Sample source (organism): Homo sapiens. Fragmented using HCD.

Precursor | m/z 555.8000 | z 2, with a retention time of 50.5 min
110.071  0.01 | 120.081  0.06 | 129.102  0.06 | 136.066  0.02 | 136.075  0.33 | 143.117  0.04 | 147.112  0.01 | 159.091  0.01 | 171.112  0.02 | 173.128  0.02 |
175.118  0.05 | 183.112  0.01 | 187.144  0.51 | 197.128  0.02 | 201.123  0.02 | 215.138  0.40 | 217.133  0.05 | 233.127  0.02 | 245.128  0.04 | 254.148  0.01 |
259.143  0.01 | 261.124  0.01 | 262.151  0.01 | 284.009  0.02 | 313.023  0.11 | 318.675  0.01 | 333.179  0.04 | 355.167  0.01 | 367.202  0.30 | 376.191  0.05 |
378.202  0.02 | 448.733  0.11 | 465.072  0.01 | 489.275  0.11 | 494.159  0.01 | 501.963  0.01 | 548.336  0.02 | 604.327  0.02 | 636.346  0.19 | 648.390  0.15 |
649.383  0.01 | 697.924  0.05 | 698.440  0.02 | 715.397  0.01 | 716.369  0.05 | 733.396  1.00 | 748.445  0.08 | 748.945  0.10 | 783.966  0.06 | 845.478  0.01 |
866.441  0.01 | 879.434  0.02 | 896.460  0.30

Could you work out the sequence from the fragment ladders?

The precursor's neutral mass is 1109.585 Da, given m/z 555.8000 and charge 2+.

Series: y; read from: C-terminus; start: water plus a proton (19.018):
y1 175.118: +156.100 = R
y2 262.151: +87.033 = S
y3 376.191: +114.040 = N
y4 489.275: +113.084 = L/I
y5 636.346: +147.071 = F
y6 733.396: +97.050 = P
y7 896.460: +163.064 = Y
From: last y ion; to: whole peptide (MH+); difference: 214.13 = perhaps L/I + T (order unknown)

Beginning at a proton (1.007), read the b ions from the N-terminus:
b2 215.138: +214.131 = perhaps L/I + T (order unknown)
b3 378.202: +163.064 = Y

These steps get as far as <gap 214.131>YPFLNSR, leaving the gaps open. Mass does not tell L from I, so L stands for either.

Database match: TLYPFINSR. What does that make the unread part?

Gap 214.131 -> TL (214.132)
The whole peptide comes to 1109.587 Da, against 1109.585 measured.

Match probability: 0.99
Fragment matches:
* 175.118 = y1
* 262.151 = y2
* 376.191 = y3
* 489.275 = y4
* 636.346 = y5
* 318.675 = y5++
* 733.396 = y6
* 367.202 = y6++
* 896.460 = y7
* 448.733 = y7++
* 215.138 = b2
* 378.202 = b3
* 716.369 = y6-NH3
* 879.434 = y7-NH3
* 197.128 = b2-H2O
* 187.144 = a2
* 217.133 = int(PF-CO)
* 233.127 = int(YP-CO)
* 245.128 = int(PF)
* 261.124 = int(YP)
* 120.081 = F immonium
* 136.075 = Y immonium